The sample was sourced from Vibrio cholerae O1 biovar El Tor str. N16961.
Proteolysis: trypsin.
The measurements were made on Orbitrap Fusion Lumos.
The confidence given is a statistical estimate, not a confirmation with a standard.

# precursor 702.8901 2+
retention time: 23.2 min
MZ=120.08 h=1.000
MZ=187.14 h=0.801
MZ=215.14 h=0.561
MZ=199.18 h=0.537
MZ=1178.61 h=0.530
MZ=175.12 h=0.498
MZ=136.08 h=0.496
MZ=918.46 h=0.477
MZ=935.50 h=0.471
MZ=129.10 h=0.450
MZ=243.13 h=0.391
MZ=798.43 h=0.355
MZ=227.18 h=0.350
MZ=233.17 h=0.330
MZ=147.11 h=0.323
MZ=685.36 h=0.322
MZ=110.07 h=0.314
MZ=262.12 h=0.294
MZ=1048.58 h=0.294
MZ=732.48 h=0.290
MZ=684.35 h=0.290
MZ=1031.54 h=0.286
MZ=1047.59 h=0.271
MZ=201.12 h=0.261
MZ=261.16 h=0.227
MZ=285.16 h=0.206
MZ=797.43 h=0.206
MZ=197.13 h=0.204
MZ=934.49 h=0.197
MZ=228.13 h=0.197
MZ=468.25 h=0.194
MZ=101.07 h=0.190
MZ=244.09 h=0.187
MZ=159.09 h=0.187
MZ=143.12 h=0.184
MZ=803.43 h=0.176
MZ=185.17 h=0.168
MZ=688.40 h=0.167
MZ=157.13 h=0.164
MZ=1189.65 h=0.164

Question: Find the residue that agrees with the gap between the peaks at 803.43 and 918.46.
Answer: The separation is 115.03, consistent with aspartate (D) at residue mass 115.03.

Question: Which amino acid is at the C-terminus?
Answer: R (arginine).

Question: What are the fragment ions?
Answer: 175.12 y1, 688.40 y6, 803.43 y7, 918.46 y8, 1031.54 y9, 1178.61 y10, 227.18 b2, 199.18 a2, 120.08 Imm-F

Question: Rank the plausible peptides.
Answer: LIFLDDGTEILR, 0.99

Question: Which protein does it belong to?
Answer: GGDEF domain-containing protein (VC_A1082, Q9KKM1), residues 83 to 94.

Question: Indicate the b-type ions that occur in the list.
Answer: b2.